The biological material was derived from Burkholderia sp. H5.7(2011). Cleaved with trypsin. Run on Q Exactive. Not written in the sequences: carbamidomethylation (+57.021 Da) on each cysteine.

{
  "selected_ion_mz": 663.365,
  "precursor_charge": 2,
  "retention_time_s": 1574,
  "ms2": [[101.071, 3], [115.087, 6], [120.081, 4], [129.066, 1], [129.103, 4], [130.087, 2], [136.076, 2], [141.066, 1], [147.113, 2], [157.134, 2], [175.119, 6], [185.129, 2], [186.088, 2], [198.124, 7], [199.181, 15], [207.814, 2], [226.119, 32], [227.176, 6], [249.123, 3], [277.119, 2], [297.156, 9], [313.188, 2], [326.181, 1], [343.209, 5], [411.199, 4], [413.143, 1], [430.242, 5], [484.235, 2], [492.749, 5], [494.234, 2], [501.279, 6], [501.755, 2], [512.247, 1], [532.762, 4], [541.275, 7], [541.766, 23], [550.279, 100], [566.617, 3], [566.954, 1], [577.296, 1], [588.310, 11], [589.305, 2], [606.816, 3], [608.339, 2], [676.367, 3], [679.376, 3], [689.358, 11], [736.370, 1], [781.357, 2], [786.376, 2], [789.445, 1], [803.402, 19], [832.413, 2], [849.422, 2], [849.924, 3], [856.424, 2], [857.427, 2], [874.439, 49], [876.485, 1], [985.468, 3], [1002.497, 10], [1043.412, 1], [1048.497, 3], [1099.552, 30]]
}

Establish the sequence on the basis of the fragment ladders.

The precursor at m/z 663.365, charge 2+, has a neutral mass of 1324.715 Da.

y series, read from the C-terminus, beginning at water plus a proton (19.018):
y1 175.119: +156.101 = R
y3 343.209: +168.090 = a gap that could be A + P
y4 430.242: +87.033 = S
y5 501.279: +71.037 = A
y6 588.310: +87.031 = S
y7 689.358: +101.048 = T
y8 803.402: +114.044 = N
y9 874.439: +71.037 = A
y10 1002.497: +128.058 = Q
y11 1099.552: +97.055 = P
Remaining mass between the last y ion and MH+: 226.17 = perhaps L/I + L/I

These steps get as far as [226.17]PQANTSAS[168.090]R, leaving the gaps open.

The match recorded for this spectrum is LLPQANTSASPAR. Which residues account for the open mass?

Gap 226.17 -> LL (226.168)
Gap 168.090 -> PA (168.090)
The peptide's calculated mass is 1324.710 Da.

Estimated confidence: near certain
Annotated peaks:
m/z 101.071: Q immonium
m/z 175.119: y1
m/z 186.088: int AN
m/z 198.124: int PQ-CO
m/z 199.181: a2
m/z 226.119: int PQ
m/z 227.176: b2
m/z 297.156: int PQA
m/z 326.181: y3-NH3
m/z 343.209: y3
m/z 411.199: int PQAN
m/z 430.242: y4
m/z 492.749: y10-H2O++
m/z 501.279: y5
m/z 501.755: y10++
m/z 512.247: int PQANT
m/z 541.275: y11-H2O++
m/z 541.766: y11-NH3++
m/z 550.279: y11++
m/z 588.310: y6
m/z 606.816: y12++
m/z 689.358: y7
m/z 786.376: y8-NH3
m/z 803.402: y8
m/z 856.424: y9-H2O
m/z 874.439: y9
m/z 985.468: y10-NH3
m/z 1002.497: y10
m/z 1099.552: y11